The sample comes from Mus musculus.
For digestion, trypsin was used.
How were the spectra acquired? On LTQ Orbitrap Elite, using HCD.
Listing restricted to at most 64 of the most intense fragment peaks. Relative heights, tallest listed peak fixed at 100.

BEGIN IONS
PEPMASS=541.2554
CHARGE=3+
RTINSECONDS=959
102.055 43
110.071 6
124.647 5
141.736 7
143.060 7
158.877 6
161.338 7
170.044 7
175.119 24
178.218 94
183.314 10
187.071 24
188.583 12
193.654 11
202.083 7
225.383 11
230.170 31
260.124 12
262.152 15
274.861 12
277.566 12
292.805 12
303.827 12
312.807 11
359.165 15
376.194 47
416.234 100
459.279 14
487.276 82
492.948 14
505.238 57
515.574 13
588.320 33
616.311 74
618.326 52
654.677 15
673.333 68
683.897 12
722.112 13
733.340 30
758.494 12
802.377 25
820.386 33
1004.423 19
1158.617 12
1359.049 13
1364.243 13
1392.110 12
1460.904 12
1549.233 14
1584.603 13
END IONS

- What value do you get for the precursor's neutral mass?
  (m/z − 1.00728) × 3 = 1620.744 Da.

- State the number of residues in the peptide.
  13 amino acid residues.

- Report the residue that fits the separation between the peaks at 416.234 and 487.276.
  Between the peaks lies a gap of 71.042, matching alanine (A), for which the residue mass is 71.037.

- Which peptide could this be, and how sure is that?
  [+229.1629]-ADAEGESDLENSR
Chance of being right: 99%

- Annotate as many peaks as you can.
  - 416.234: b2
- 487.276: b3
- 616.311: b4
- 673.333: b5
- 505.238: y4
- 618.326: y5
- 376.194: y3
- 102.055: E immonium
- 588.320: a4
- 820.386: y7
- 230.170: cleaved tag
- 733.340: y6
- 802.377: b6
- 187.071: internal-DA
- 175.119: y1
- 1004.423: b8
- 262.152: y2
- 359.165: y3-NH3
- 459.279: a3
- 202.083: internal-NS

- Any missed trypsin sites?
  There are none.

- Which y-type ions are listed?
  y1, y2, y3, y4, y5, y6 and y7.